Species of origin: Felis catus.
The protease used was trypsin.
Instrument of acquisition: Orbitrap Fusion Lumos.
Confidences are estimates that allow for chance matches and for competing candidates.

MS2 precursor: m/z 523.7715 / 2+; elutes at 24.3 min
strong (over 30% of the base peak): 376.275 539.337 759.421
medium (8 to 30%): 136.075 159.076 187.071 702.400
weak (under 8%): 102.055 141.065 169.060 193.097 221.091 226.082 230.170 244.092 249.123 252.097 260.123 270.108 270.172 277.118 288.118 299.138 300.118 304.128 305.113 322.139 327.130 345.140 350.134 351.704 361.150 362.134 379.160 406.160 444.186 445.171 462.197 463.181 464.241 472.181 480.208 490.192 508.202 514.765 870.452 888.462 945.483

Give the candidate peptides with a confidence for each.
TGEGYYK(tmt) (secure)

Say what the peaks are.
539.337: y2
759.421: y4
376.275: y1
159.076: b2
702.400: y3
136.075: imm Y
187.071: int. GE
102.055: imm E
230.170: cleaved tag
288.118: b3
888.462: y5
244.092: int. GEG
345.140: b4
193.097: int. GY-CO
480.208: a5
270.108: b3-H2O
514.765: precursor-H2O^2+
327.130: b4-H2O
945.483: y6
464.241: y6-H2O^2+
490.192: b5-H2O
870.452: y5-H2O
221.091: int. GY
141.065: b2-H2O
260.123: a3
169.060: int. GE-H2O
508.202: b5
226.082: int. GEG-H2O
350.134: int. EGY

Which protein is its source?
3-hydroxyacyl-CoA dehydrogenase (HADH, A0ABI7YAW0), residues 312 to 318.

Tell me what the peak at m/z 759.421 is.
At m/z 759.421: y4, corresponding to the last 4 residues (GYYK), charge 1+.

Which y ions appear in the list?
y1, y2, y3, y4, y5 and y6.